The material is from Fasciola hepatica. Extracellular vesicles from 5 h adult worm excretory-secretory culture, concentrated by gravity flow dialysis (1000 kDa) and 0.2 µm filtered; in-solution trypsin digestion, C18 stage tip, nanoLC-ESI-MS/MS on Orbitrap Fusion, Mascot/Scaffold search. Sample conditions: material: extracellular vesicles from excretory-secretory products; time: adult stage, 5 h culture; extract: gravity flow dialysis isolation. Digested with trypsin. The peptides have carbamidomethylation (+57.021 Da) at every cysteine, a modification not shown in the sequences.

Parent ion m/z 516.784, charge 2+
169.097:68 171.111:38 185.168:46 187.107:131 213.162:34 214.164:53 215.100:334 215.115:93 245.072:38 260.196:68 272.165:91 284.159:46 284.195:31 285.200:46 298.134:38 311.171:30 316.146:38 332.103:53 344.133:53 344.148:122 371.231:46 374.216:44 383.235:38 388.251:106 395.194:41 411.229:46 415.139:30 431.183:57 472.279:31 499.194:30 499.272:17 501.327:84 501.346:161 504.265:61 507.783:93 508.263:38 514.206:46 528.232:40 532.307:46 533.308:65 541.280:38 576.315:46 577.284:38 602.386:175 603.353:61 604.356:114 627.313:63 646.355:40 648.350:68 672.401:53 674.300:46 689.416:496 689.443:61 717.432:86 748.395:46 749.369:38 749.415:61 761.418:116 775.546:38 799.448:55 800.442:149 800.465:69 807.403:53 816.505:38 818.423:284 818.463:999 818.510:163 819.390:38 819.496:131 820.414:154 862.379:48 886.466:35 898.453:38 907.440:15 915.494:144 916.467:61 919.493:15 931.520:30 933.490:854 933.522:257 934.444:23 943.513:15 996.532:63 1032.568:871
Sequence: VDESTLQLK [high, 99%]
Monoisotopic mass: 1031.5499 Da
Explained intensity: 47%
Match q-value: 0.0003
Protein's organism: Fasciola hepatica
Measured neutral mass: 1031.553 Da
Stretches of unproven order: none
Annotated peaks: {"260.196": "y2", "388.251": "y3", "501.346": "y4", "602.386": "y5", "689.416": "y6", "818.463": "y7", "933.490": "y8", "215.100": "b2", "344.148": "b3", "431.183": "b4", "886.466": "b8", "371.231": "y3-NH3", "672.401": "y6-NH3", "800.442": "y7-H2O", "915.494": "y8-H2O", "916.467": "y8-NH3", "514.206": "b5-H2O", "187.107": "a2", "316.146": "a3", "507.783": "p-H2O²⁺", "508.263": "p-NH3²⁺"}